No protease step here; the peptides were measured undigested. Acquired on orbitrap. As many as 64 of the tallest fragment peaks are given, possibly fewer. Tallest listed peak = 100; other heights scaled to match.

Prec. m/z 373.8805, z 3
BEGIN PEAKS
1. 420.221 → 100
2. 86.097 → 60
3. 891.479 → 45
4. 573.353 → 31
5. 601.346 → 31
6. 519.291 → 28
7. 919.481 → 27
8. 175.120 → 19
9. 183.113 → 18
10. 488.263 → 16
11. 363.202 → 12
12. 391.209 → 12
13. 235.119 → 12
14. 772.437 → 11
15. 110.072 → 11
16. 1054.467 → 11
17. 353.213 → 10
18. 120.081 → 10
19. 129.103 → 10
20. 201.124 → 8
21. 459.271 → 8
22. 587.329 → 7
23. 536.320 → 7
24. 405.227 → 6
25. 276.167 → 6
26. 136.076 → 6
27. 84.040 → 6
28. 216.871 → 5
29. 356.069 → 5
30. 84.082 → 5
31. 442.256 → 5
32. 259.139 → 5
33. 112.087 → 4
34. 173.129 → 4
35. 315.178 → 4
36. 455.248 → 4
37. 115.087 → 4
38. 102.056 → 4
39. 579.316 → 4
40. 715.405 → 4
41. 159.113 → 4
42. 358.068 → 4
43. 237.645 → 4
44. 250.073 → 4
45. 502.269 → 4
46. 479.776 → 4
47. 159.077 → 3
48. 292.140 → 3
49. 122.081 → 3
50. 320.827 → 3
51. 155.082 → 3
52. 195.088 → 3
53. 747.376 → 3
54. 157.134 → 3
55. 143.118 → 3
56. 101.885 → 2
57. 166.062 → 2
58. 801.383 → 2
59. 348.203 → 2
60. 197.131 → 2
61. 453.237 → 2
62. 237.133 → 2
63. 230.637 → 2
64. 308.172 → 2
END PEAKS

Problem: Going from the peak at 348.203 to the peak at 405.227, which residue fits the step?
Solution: The gap comes to 57.024. The residue that fits is glycine (G), residue mass 57.021.

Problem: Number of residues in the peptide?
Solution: It has 11 residues.

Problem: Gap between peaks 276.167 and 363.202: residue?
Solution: The residue mass of serine (S) is 87.032, which matches the gap of 87.035.

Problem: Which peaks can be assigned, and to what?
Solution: 175.120 [y1 +R], 276.167 [y2 +T], 363.202 [y3 +S], 420.221 [y4 +G], 519.291 [y5 +V], 715.405 [y7 +PV], 772.437 [y8 +G], 455.248 [y9++ +H], 348.203 [b3 +IPH], 405.227 [b4 +G], 502.269 [b5 +P], 601.346 [b6 +V], 259.139 [y2-NH3], 891.479 [y9-H2O], 573.353 [a6], 155.082 [internal GP], 195.088 [internal HG], 197.131 [internal PV], 235.119 [internal PH], 292.140 [internal PHG], 391.209 [internal HGPV], 488.263 [internal PHGPV], 587.329 [internal PHGPVV], 86.097 [imm L/I], 110.072 [imm H], 112.087 [imm R-NH3]

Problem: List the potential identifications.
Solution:
1. IPHGPVVGSTR, 0.99

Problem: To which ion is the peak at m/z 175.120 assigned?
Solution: The ion y1 accounts for m/z 175.120: the last residue (R), charge 1+.